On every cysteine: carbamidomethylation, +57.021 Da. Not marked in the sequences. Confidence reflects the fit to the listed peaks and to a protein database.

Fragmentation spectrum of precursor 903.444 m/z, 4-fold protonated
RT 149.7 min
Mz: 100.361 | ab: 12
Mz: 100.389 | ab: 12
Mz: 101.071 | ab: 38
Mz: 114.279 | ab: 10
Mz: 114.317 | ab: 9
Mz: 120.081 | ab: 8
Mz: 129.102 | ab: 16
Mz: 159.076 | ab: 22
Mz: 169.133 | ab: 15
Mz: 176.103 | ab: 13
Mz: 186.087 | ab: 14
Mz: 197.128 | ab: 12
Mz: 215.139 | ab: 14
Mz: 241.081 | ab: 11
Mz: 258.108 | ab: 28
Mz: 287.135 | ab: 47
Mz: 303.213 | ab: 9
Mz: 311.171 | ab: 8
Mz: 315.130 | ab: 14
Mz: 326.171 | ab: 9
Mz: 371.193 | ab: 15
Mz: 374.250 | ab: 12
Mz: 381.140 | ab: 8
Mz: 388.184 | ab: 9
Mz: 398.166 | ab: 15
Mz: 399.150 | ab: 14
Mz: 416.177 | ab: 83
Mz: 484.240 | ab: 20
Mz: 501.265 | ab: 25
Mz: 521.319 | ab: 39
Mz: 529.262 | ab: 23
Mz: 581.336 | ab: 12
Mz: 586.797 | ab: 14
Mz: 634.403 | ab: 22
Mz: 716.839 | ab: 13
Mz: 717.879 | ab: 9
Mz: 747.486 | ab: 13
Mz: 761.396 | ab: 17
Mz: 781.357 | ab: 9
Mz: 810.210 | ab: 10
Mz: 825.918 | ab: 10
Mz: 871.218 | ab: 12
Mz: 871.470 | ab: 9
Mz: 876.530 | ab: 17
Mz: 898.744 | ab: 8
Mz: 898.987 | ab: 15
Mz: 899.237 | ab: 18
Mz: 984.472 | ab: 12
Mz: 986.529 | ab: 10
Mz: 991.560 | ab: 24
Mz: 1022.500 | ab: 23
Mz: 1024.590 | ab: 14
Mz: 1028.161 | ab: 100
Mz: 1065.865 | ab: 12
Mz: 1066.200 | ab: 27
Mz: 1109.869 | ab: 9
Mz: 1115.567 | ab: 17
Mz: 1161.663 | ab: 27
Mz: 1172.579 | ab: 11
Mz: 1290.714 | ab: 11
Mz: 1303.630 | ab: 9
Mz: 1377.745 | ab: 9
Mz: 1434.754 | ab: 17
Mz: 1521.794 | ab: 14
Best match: TGQEIPVNVRFCLEGMEESGSEGLDELIFARK
How sure: firm
Modifications: only the fixed ones
Molecular formula: C155H248N42O53S2
Calculated monoisotopic mass: 3609.7443 Da
Explained intensity: 72%
From protein: Cytosolic non-specific dipeptidase (CNDP2, Q96KP4)
Position in protein: 150-181
Protein's organism: Homo sapiens
Precursor neutral mass: 3609.747 Da
Stretches of unproven order: T1-G2, P6-E14, G15-E17, G23-L24, R31-K32
Peak assignments: 1028.161 = y27(3+); 416.177 = b4; 287.135 = b3; 521.319 = y4; 101.071 = immonium Q; 258.108 = QE internal; 1066.200 = y28(3+) isotope; 1161.663 = y10; 501.265 = a5; 991.560 = y8; 529.262 = b5; 159.076 = b2; 634.403 = y5; 876.530 = y7; 761.396 = y14(2+); 1434.754 = y13; 129.102 = y1-H2O; 371.193 = QEI internal; 398.166 = b4-H2O; 169.133 = PV-CO internal; 315.130 = GQE internal; 186.087 = GQ internal; 399.150 = b4-NH3; 1521.794 = y14; 747.486 = y6; 374.250 = y3; 581.336 = y10(2+); 197.128 = PV internal; 984.472 = y18(2+); 1065.865 = y28(3+); 1290.714 = y11; 825.918 = y15(2+); 1377.745 = y12; 717.879 = y13(2+); 388.184 = a4; 303.213 = y2; 120.081 = immonium F; 311.171 = PVN internal

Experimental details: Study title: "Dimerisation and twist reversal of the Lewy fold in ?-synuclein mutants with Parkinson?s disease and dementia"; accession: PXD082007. The sample was taken from Homo sapiens. Recorded for this sample: material: brain; extract: sarkosyl-insoluble fraction; clinical group: Parkinson's disease; method: label-free LC-MS/MS, Q Exactive Plus. Proteins were cut into peptides with trypsin. The fragmentation method was HCD.